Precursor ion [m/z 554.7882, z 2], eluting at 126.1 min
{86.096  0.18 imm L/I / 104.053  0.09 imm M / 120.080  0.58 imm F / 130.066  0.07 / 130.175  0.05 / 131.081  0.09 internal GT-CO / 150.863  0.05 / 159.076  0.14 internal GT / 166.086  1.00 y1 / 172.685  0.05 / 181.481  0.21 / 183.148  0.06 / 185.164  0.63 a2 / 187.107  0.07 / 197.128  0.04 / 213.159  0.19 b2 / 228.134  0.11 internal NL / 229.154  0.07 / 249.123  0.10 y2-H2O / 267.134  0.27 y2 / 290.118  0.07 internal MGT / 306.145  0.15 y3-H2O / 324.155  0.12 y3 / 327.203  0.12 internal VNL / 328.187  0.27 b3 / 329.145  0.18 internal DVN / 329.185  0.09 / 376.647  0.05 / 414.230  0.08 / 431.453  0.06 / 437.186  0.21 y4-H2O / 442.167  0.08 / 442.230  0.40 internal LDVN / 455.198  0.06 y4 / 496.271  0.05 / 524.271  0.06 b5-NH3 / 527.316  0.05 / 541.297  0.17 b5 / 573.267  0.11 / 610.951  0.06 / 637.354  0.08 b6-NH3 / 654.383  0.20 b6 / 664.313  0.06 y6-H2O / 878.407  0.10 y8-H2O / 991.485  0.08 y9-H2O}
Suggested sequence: VLDVNLMGTF (0.99)
Elemental formula: C50H81N11O15S
Mass error: -1.4 ppm
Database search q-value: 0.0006
Species: Homo sapiens
Cleavage: one end was not made by the enzyme

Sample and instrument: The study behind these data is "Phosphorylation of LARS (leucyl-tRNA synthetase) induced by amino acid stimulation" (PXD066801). The sample was taken from Homo sapiens. Sample conditions: strain: HEK293T; material: cells; genotype: overexpression of FLAG-tagged LARS; extract: anti-FLAG affinity purification, in-gel digest of LARS band. The enzyme used for digestion was trypsin. MS instrument: Orbitrap Eclipse.